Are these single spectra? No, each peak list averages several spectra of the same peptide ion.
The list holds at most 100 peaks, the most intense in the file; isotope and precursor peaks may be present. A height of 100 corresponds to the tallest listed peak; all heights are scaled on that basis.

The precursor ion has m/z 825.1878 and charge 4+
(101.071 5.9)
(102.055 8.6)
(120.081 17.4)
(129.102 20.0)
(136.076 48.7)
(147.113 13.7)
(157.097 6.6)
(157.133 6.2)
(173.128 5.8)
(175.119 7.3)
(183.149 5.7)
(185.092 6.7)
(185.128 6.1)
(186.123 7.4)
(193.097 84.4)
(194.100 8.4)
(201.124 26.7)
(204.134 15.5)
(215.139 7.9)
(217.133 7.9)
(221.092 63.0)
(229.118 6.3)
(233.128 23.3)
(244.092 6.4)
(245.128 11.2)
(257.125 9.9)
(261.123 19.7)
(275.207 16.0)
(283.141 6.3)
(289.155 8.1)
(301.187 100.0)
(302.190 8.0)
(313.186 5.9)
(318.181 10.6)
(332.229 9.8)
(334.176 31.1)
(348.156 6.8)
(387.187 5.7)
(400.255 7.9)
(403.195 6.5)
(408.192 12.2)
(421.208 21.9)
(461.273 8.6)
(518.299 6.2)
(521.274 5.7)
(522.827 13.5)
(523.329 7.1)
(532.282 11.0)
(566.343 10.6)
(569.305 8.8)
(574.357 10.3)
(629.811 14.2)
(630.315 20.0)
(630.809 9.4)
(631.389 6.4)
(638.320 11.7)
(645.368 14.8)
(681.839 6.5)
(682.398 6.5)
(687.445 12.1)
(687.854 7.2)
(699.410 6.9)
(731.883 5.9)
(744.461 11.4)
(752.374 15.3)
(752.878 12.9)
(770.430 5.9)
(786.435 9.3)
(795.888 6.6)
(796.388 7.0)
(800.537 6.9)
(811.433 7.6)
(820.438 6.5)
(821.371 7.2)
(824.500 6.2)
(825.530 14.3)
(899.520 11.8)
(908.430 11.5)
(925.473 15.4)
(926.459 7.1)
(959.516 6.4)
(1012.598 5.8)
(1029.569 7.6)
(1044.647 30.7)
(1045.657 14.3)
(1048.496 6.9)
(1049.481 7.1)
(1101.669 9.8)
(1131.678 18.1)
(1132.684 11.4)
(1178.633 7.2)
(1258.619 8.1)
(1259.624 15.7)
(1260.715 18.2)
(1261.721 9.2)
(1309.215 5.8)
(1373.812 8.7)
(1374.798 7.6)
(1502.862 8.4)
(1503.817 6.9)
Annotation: {"147.113": "y_1", "275.207": "y_2", "461.273": "y_4", "574.357": "y_5", "687.445": "y_6", "800.537": "y_7", "1044.647": "y_9", "522.827": "y_9^2", "1131.678": "y_10", "566.343": "y_10^2", "1260.715": "y_11", "1373.812": "y_12", "1502.862": "y_13", "786.435": "y_21^3", "1309.215": "y_23^2", "221.092": "b_2", "334.176": "b_3", "421.208": "b_4", "129.102": "y_1-H2O", "403.195": "b_4-H2O", "193.097": "a_2", "348.156": "int SPY", "408.192": "int PYF", "521.274": "int PYFI", "102.055": "E immonium", "120.081": "F immonium", "136.076": "Y immonium", "194.100": "a_2 13C", "523.329": "y_9^2 13C", "1045.657": "y_9 13C", "1132.684": "y_10 13C", "1261.721": "y_11 13C", "1374.798": "y_12 13C"}
Proposed peptides:
1. GYLSPYFINK[Carboxymethyl]PETGAVELESPFILLADKK [99%]
Chemical formula: C155H237N33O46; Theoretical neutral mass: 3296.7220 Da; Organism: Escherichia coli; Order taken from the database: G1-Y2, P5-Y6, F7-I8, N9-V16, P21-F22, A26-D27

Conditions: The sample was taken from Escherichia coli. For these spectra the fragmentation method was HCD.